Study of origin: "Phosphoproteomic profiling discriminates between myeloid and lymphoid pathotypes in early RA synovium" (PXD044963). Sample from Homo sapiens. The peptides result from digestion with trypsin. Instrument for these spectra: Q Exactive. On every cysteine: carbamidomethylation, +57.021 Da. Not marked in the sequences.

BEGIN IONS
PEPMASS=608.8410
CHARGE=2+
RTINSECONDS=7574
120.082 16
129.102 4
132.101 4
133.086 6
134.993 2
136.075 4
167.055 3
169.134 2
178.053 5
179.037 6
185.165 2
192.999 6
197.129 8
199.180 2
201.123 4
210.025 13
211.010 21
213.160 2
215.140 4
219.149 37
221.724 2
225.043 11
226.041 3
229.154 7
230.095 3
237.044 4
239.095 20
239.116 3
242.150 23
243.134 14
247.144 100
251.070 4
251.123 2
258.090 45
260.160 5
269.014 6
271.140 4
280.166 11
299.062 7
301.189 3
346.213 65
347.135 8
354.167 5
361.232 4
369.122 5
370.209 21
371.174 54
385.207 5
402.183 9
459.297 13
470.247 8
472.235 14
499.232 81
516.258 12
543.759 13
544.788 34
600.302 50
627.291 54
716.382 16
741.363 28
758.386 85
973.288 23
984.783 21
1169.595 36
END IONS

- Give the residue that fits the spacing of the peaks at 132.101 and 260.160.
  Observed 128.059, residue mass 128.059, matched to glutamine (Q).

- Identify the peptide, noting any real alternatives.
  VFVLPCIQQI
Reliability: 99%

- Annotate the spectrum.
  {"immonium F": 120.082, "y1": 132.101, "a2": 219.149, "y2-H2O": 242.150, "y2-NH3": 243.134, "b2": 247.144, "y2": 260.160, "b3": 346.213, "y3-H2O": 370.209, "internal LPC": 371.174, "internal CIQ": 402.183, "b4": 459.297, "internal VLPC": 470.247, "internal PCIQ": 499.232, "internal PCIQQ": 627.291, "b6": 716.382, "y6-NH3": 741.363, "y6": 758.386}

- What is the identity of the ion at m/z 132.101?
  What appears at m/z 132.101 is y1, namely the last residue (I), charge 1+.

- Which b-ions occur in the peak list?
  b2, b3, b4 and b6.

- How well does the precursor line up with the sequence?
  Theoretical m/z = 608.8416, thus error = -0.9 ppm.